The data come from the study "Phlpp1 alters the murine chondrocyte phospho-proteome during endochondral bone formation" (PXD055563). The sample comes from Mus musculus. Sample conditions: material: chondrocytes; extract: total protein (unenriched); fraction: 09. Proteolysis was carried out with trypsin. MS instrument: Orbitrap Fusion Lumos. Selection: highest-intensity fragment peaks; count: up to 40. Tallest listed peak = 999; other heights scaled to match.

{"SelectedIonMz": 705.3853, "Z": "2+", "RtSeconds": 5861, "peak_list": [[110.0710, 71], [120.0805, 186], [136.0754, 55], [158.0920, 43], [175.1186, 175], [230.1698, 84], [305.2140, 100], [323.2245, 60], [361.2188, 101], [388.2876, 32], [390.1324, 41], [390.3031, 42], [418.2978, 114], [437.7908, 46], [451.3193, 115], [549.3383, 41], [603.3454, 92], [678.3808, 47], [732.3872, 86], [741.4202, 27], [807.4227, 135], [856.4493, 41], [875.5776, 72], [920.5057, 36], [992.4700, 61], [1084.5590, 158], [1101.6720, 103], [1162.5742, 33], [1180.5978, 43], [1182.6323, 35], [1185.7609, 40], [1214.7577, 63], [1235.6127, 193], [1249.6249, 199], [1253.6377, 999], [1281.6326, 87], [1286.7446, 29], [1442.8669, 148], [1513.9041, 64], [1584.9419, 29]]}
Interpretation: (tmtpro)-LMEELESVR
Reliability: secure
Lower-ranked matches: none found
Chemical formula: C54[13C]7H105N13[15N]2O20S
Mass error: +0.3 ppm
Explained intensity: 27%
Backbone bonds with an ion: 7 of 8
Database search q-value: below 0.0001
Source protein: Golgb1 protein (Golgb1, B2RWW2)
Position in protein: 1575-1583
Residues whose order the peaks leave open: S7-V8
Interpreted peaks: 158.0920 [y1-NH3], 175.1186 [y1], 305.2140 [whole tag], 361.2188 [y3], 390.1324 [int. MEE], 390.3031 [a1], 418.2978 [b1], 549.3383 [b2], 603.3454 [y5], 678.3808 [b3], 732.3872 [y6], 807.4227 [b4], 920.5057 [b5], 992.4700 [y8]